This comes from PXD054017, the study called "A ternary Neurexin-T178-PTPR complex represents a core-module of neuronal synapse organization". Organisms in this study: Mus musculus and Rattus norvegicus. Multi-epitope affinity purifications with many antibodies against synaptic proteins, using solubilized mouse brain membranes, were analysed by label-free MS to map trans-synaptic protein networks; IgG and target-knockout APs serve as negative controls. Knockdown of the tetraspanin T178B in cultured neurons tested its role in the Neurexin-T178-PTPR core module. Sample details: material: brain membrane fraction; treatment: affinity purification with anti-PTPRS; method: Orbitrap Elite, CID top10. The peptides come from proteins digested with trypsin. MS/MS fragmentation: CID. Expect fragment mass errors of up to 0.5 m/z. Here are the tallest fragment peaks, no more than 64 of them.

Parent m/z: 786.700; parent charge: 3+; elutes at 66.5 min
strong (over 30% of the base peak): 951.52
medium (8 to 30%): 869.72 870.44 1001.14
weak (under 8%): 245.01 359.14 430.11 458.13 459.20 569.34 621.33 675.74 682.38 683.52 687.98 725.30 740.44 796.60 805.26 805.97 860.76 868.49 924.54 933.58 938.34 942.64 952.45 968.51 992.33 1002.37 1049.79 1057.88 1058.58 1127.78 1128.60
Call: DENVYEC(+57.02)VAQNS(-18.01)VGEITIHAK
Reliability: moderate
Alternatives: DENVYEC(+57.02)VAQNSVGE(-18.01)ITIHAK - very weak
The fragments leave the site open.
Measured neutral mass: 2357.078 Da
Identified fragments, taking the likeliest candidate:
  359.14 b(3)+
  430.11 a(4)+
  458.13 b(4)+
  675.74 y(13)++
  805.26 y(15)++
  868.49 y(8)+
  869.72 y(16)++
  1057.88 y(19)++